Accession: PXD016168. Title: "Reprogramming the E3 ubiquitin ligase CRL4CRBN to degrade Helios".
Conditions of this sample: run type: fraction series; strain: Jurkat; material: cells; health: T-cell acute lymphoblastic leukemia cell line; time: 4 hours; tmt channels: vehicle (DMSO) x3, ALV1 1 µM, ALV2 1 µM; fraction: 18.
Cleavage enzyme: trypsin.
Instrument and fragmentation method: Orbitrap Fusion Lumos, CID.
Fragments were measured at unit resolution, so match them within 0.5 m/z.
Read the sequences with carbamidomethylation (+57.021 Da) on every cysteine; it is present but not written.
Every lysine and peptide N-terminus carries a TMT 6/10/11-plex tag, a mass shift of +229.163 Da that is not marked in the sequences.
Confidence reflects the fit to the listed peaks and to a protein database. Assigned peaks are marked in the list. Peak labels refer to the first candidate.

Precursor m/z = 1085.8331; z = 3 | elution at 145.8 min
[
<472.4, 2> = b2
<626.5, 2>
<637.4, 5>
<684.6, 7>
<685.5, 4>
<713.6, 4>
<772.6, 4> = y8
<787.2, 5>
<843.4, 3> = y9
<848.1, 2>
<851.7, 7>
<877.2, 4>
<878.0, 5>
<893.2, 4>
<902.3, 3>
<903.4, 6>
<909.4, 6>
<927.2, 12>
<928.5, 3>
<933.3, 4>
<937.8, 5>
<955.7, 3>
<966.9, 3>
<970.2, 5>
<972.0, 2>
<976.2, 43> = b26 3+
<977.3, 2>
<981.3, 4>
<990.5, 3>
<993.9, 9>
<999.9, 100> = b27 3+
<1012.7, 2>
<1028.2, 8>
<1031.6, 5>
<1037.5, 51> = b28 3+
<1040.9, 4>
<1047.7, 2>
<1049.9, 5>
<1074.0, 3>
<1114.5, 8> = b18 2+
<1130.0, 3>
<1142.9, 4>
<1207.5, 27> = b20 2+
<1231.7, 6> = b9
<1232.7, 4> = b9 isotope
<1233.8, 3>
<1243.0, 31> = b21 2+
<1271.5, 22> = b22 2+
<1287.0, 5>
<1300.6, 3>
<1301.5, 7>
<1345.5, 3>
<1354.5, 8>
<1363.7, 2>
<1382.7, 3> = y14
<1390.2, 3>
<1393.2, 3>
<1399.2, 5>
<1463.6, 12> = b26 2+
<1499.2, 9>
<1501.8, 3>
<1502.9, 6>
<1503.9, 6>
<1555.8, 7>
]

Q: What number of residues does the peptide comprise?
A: Length: 29 residues.

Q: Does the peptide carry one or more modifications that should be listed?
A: No, none to report.

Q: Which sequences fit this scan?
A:
- IEPDMMGVEHGFETASHEGEAGPSAEALQ: 99%

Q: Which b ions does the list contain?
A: b2, b9, b18, b20, b21, b22, b26, b27 and b28.

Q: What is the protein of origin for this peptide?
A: Nucleus accumbens-associated protein 1 (NACC1, Q96RE7), residues 499 to 527.

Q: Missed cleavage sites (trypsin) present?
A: No, none.